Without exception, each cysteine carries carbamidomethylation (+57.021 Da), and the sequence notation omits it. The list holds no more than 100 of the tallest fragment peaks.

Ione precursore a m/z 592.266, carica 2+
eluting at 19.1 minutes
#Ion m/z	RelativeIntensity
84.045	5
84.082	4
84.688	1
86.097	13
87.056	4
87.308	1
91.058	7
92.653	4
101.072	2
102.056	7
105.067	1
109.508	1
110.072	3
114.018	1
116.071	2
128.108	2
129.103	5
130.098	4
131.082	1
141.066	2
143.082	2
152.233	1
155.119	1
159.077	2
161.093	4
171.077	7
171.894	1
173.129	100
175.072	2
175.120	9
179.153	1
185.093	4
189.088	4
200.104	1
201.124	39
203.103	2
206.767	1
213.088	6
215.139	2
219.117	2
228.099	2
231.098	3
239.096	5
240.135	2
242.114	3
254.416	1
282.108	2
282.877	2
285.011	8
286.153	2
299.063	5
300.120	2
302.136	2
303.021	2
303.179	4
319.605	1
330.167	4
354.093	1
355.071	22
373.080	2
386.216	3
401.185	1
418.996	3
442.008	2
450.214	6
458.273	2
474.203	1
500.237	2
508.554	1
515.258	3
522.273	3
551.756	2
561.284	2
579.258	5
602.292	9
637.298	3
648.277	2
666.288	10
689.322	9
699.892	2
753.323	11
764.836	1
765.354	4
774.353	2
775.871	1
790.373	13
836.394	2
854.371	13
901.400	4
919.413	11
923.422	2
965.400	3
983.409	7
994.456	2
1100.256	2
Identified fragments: 175.12 y1, 303.18 y2, 450.21 y3, 579.26 y4, 666.29 y5, 753.32 y6, 854.37 y7, 983.41 y8, 201.12 b2, 330.17 b3, 286.15 y2-NH3, 386.22 y3-CH4SO, 515.26 y4-CH4SO, 602.29 y5-CH4SO, 648.28 y5-H2O, 689.32 y6-CH4SO, 790.37 y7-CH4SO, 919.41 y8-CH4SO, 965.40 y8-H2O, 500.24 b5-H2O, 173.13 a2, 161.09 internal TS-CO, 171.08 internal TS-H2O, 175.07 internal SS, 189.09 internal TS, 203.10 internal ET-CO, 213.09 internal ET-H2O, 231.10 internal ET, 84.05 imm. E-H2O, 86.10 imm. L/I, 101.07 imm. Q, 102.06 imm. E
Hits: {"SLETSSEM[+15.9949]QR": "firm"}
Intensity explained: 66%
Bonds covered: 8 of 9
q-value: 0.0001
Protein: Envoplakin-like (LOC115575925, A0A671TZM8)
Taxon: Sparus aurata
Neutral mass: 1182.517 Da

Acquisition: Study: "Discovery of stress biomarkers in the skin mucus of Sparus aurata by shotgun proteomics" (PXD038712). The sample was obtained from Sparus aurata. Conditions of this sample: material: skin mucus; treatment: hypoxia. The protein sample was treated with trypsin for digestion. The measurements were made on Q Exactive.